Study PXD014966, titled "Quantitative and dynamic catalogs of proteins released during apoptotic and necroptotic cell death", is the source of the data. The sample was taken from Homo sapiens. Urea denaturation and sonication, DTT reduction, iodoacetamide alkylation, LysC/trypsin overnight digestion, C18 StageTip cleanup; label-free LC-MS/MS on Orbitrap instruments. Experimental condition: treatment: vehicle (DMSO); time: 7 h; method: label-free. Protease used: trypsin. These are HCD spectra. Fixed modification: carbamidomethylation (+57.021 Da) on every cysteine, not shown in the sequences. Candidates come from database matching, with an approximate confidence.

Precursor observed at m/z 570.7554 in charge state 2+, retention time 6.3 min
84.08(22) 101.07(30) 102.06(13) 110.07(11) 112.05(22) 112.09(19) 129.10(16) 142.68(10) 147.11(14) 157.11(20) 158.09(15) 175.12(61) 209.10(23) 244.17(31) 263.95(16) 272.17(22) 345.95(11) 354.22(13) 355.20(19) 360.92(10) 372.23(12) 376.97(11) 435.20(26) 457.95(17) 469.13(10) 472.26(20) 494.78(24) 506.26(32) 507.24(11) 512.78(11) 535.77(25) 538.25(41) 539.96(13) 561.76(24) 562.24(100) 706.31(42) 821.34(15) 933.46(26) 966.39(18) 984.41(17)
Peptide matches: {"RYDSNSGGER": "90%"}
Mods: none | Elemental formula: C44H69N17O19 | Monoisotopic mass: 1139.4956 Da | Share of listed intensity explained: 42% | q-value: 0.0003 | Organism: Homo sapiens | Precursor neutral mass: 1139.496 Da | Stretches of unproven order: S4-E9
Ion assignments:
precursor-17^2+: 562.24
y1: 175.12
y7: 706.31
b3: 435.20
precursor-18^2+: 561.76
y1-18: 157.11
R-17 immonium: 112.09
b9: 966.39
y9: 984.41
y1-17: 158.09
y8: 821.34
E immonium: 102.06